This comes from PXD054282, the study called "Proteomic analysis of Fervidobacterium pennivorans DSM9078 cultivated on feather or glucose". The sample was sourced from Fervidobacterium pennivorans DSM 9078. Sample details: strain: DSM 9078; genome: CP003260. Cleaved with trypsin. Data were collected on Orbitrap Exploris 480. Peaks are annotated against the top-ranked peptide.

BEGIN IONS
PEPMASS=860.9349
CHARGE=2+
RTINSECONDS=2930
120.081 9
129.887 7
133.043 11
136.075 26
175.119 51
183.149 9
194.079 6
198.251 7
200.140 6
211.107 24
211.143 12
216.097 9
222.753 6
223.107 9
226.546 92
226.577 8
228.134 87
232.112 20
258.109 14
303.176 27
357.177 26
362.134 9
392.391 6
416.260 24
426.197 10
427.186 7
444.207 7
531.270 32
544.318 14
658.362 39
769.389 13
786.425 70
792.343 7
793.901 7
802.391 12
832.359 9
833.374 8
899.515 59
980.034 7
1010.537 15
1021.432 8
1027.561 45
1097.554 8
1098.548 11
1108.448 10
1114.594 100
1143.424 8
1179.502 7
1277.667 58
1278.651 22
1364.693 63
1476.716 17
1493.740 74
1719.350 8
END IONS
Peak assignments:
| m/z | ion |
|---|---|
| 175.12 | y1 |
| 303.18 | y2 |
| 416.26 | y3 |
| 544.32 | y4 |
| 658.36 | y5 |
| 786.43 | y6 |
| 899.52 | y7 |
| 1027.56 | y8 |
| 1114.59 | y9 |
| 1277.67 | y10 |
| 1364.69 | y11 |
| 1493.74 | y12 |
| 228.13 | b2 |
| 357.18 | b3 |
| 444.21 | b4 |
| 769.39 | y6-NH3 |
| 1010.54 | y8-NH3 |
| 1097.55 | y9-NH3 |
| 1476.72 | y12-NH3 |
| 802.39 | y13-H2O²⁺ |
| 211.11 | b2-NH3 |
| 426.20 | b4-H2O |
| 427.19 | b4-NH3 |
| 200.14 | a2 |
| 216.10 | internal SQ |
| 258.11 | internal QE |
| 136.08 | imm. Y |
Suggested sequence: VQESYSQIQNQLQR (confidence 99%)
Modified residues: none
Error: +0.7 ppm
Explained intensity: 72%
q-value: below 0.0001
Protein match: LemA family protein (Ferpe_1970, H9UES5)
Species: Fervidobacterium pennivorans
Order not fixed by the main ion series: V1-Q2